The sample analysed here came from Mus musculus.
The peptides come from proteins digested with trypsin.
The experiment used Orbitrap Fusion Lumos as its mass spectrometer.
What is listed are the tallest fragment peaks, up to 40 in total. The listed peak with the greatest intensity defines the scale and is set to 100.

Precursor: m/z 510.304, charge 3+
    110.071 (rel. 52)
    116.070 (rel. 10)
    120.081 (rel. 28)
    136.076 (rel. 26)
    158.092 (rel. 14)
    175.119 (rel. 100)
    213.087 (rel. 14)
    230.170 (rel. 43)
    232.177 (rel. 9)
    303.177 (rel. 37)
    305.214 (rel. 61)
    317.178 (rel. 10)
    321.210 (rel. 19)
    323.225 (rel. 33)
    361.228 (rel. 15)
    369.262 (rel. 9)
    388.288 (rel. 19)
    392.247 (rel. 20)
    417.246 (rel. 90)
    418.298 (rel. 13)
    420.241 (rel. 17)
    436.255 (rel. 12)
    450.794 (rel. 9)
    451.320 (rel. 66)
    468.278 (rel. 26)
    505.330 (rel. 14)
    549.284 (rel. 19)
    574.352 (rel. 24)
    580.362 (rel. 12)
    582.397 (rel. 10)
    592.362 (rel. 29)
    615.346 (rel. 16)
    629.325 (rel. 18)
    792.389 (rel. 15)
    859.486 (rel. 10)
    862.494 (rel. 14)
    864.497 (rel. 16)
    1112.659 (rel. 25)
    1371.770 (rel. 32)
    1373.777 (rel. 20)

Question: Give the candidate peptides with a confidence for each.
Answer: [+304.2071]-K[+304.2071]YPDLER
Confidence: 90%
Other possibilities: none

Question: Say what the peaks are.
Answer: 175.12 is y1; 417.25 is y3; 629.33 is y5; 792.39 is y6; 369.26 is b1^2+; 450.79 is b2^2+; 1112.66 is b4; 158.09 is y1-NH3; 136.08 is immonium Y; 305.21 is intact tag

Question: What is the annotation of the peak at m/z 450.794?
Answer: The ion b2^2+ accounts for m/z 450.794: the first 2 residues (KY), charge 2+.